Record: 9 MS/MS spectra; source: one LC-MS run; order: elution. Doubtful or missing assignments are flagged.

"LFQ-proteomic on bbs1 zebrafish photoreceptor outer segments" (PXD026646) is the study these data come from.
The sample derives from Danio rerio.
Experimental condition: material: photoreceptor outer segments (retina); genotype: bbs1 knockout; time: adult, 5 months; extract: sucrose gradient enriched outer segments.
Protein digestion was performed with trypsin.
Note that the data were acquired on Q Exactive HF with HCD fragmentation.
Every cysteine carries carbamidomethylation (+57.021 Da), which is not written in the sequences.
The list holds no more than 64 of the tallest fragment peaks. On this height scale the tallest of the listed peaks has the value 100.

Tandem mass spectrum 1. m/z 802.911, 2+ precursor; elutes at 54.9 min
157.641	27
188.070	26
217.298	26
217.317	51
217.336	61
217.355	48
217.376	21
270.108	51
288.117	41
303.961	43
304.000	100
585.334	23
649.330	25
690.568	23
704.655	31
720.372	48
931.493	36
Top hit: DTAIQQQVANLQM(+15.99)K isolated at M+1 [uncertain, 60%]
Fragment ions:
157.641	27	?
188.070	26	?
217.298	26	?
217.317	51	?
217.336	61	?
217.355	48	?
217.376	21	?
270.108	51	b(3)-H2O
288.117	41	b(3)
303.961	43	?
304.000	100	?
585.334	23	y(5)-CH4SO
649.330	25	y(5)
690.568	23	?
704.655	31	?
720.372	48	y(6)
931.493	36	?

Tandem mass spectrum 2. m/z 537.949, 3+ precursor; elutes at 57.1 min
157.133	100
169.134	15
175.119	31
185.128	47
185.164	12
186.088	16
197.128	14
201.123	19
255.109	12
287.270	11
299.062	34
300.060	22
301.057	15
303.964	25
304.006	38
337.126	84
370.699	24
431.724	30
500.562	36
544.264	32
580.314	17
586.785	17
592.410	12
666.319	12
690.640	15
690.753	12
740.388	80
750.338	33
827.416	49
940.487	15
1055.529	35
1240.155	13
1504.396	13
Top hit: AIANSVDISPVMTHR isolated at M+1 [secure, 99%]
Elemental formula: C68H115N21O22S
Theoretical neutral mass: 1609.8246 Da
Taxon: Danio rerio
Fragment ions:
157.133	100	a(2)
169.134	15	int PV-CO
175.119	31	y(1)
185.128	47	b(2)
185.164	12	?
186.088	16	int AN
197.128	14	int PV
201.123	19	int IS
255.109	12	?
287.270	11	?
299.062	34	?
300.060	22	?
301.057	15	?
303.964	25	?
304.006	38	?
337.126	84	?
370.699	24	y(6)++
431.724	30	?
500.562	36	?
544.264	32	y(4)
580.314	17	?
586.785	17	?
592.410	12	?
666.319	12	?
690.640	15	?
690.753	12	?
740.388	80	y(6)
750.338	33	?
827.416	49	y(7)
940.487	15	?
1055.529	35	y(9)
1240.155	13	?
1504.396	13	?

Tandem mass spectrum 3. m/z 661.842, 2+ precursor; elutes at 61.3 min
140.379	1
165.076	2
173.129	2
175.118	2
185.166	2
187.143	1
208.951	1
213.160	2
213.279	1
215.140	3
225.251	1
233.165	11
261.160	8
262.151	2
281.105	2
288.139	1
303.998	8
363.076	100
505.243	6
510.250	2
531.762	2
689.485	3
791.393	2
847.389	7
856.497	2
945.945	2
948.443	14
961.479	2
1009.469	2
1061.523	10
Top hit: FIITGGNLEDSR isolated at M+1 [probable, 90%]
Elemental formula: C57H92N16O20
Theoretical neutral mass: 1320.6674 Da
Taxon: Danio rerio
Fragment ions:
140.379	1	?
165.076	2	?
173.129	2	?
175.118	2	y(1)
185.166	2	?
187.143	1	?
208.951	1	?
213.160	2	?
213.279	1	?
215.140	3	?
225.251	1	?
233.165	11	a(2)
261.160	8	b(2)
262.151	2	y(2)
281.105	2	?
288.139	1	?
303.998	8	?
363.076	100	?
505.243	6	?
510.250	2	?
531.762	2	?
689.485	3	?
791.393	2	?
847.389	7	y(8)
856.497	2	?
945.945	2	?
948.443	14	y(9)
961.479	2	?
1009.469	2	?
1061.523	10	y(10)

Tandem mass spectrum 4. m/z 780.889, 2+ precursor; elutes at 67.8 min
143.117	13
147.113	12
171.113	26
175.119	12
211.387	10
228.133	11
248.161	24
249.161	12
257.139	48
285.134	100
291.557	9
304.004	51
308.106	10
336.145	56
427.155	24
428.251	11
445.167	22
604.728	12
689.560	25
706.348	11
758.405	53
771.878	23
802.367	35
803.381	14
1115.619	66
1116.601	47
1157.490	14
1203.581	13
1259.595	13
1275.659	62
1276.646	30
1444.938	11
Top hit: HFCPFLPENGITK isolated at M+1 [probable, 90%]
Elemental formula: C72H106N18O19S
Theoretical neutral mass: 1558.7602 Da
Taxon: Danio rerio
Fragment ions:
143.117	13	int GI-CO
147.113	12	y(1)
171.113	26	int GI
175.119	12	?
211.387	10	?
228.133	11	?
248.161	24	y(2)
249.161	12	?
257.139	48	a(2)
285.134	100	b(2)
291.557	9	?
304.004	51	?
308.106	10	int FC
336.145	56	?
427.155	24	b(3)-H2O
428.251	11	?
445.167	22	b(3)
604.728	12	?
689.560	25	?
706.348	11	?
758.405	53	y(7)
771.878	23	precursor-NH3++
802.367	35	b(6)
803.381	14	?
1115.619	66	y(10)
1116.601	47	?
1157.490	14	?
1203.581	13	?
1259.595	13	?
1275.659	62	y(11)
1276.646	30	?
1444.938	11	?

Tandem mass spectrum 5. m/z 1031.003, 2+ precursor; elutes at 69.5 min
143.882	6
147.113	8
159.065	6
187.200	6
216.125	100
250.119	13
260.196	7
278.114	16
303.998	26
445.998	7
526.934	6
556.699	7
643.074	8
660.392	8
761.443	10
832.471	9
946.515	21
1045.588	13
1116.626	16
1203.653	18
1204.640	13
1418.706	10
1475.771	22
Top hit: NYGSYGSQSAVNATTADLLK isolated at M+1 [secure, 99%]
Elemental formula: C88H138N24O33
Theoretical neutral mass: 2058.9858 Da
Taxon: Danio rerio
Fragment ions:
143.882	6	?
147.113	8	y(1)
159.065	6	?
187.200	6	?
216.125	100	?
250.119	13	a(2)
260.196	7	y(2)
278.114	16	b(2)
303.998	26	?
445.998	7	?
526.934	6	?
556.699	7	?
643.074	8	?
660.392	8	y(6)
761.443	10	y(7)
832.471	9	y(8)
946.515	21	y(9)
1045.588	13	y(10)
1116.626	16	y(11)
1203.653	18	y(12)
1204.640	13	?
1418.706	10	?
1475.771	22	y(15)

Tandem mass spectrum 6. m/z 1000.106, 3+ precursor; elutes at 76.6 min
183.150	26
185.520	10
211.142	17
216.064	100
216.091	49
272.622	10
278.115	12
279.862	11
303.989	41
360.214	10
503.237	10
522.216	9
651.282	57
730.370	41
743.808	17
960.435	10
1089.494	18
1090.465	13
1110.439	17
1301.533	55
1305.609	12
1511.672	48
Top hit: M(+15.99)LNQEEGEYYNVPIPDEDDPDTELR isolated at M+1 [probable, 90%]
Elemental formula: C127H189N31O51S
Theoretical neutral mass: 2996.2869 Da
Taxon: Danio rerio
Fragment ions:
183.150	26	int PI-CO
185.520	10	?
211.142	17	int PI
216.064	100	?
216.091	49	?
272.622	10	?
278.115	12	int YN
279.862	11	?
303.989	41	?
360.214	10	?
503.237	10	b(4)
522.216	9	?
651.282	57	y(11)++
730.370	41	y(6)
743.808	17	?
960.435	10	y(8)
1089.494	18	?
1090.465	13	?
1110.439	17	b(9)
1301.533	55	y(11)
1305.609	12	?
1511.672	48	y(13)

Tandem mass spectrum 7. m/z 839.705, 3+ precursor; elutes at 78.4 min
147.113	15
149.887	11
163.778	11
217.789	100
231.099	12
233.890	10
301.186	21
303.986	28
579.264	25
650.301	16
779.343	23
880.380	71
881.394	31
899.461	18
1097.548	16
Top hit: SDEGLGHVFYDGMNITEASSEEK isolated at M+2 [uncertain, 60%]
Fragment ions:
147.113	15	y(1)
149.887	11	?
163.778	11	?
217.789	100	?
231.099	12	?
233.890	10	?
301.186	21	?
303.986	28	?
579.264	25	y(5)
650.301	16	y(6)
779.343	23	y(7)
880.380	71	?
881.394	31	?
899.461	18	?
1097.548	16	?

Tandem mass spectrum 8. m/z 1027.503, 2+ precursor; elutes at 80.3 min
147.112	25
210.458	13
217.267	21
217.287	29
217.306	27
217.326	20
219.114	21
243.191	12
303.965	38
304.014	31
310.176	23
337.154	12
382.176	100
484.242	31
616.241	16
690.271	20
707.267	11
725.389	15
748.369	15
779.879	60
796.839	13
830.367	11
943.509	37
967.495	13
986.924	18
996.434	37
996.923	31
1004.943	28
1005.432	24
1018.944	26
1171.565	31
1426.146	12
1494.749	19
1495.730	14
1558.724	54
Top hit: AFYIPADM(+15.99)ANPSDADLVVK isolated at M+1 [probable, 90%]
Elemental formula: C92H141N21O30S
Theoretical neutral mass: 2051.9874 Da
Taxon: Danio rerio
Fragment ions:
147.112	25	y(1)
210.458	13	?
217.267	21	?
217.287	29	?
217.306	27	?
217.326	20	?
219.114	21	b(2)
243.191	12	?
303.965	38	?
304.014	31	?
310.176	23	?
337.154	12	?
382.176	100	b(3)
484.242	31	?
616.241	16	int PADM(+15.99)AN
690.271	20	?
707.267	11	?
725.389	15	?
748.369	15	?
779.879	60	y(15)++
796.839	13	?
830.367	11	?
943.509	37	y(9)
967.495	13	?
986.924	18	?
996.434	37	b(9)
996.923	31	?
1004.943	28	?
1005.432	24	?
1018.944	26	?
1171.565	31	?
1426.146	12	?
1494.749	19	y(15)-CH4SO
1495.730	14	?
1558.724	54	y(15)

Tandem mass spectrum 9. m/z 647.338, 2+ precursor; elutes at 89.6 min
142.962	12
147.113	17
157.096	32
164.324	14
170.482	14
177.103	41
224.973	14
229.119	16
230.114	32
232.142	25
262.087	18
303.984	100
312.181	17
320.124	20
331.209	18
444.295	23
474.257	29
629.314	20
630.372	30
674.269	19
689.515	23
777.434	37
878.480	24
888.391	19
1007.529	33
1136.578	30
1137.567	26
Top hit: GVEETFWLVGR isolated at M+1 [secure, 99%]
Elemental formula: C60H89N15O17
Theoretical neutral mass: 1291.6561 Da
Taxon: Danio rerio
Fragment ions:
142.962	12	?
147.113	17	?
157.096	32	b(2)
164.324	14	?
170.482	14	?
177.103	41	?
224.973	14	?
229.119	16	?
230.114	32	?
232.142	25	y(2)
262.087	18	?
303.984	100	?
312.181	17	?
320.124	20	?
331.209	18	y(3)
444.295	23	y(4)
474.257	29	?
629.314	20	?
630.372	30	y(5)
674.269	19	?
689.515	23	?
777.434	37	y(6)
878.480	24	y(7)
888.391	19	?
1007.529	33	y(8)
1136.578	30	y(9)
1137.567	26	?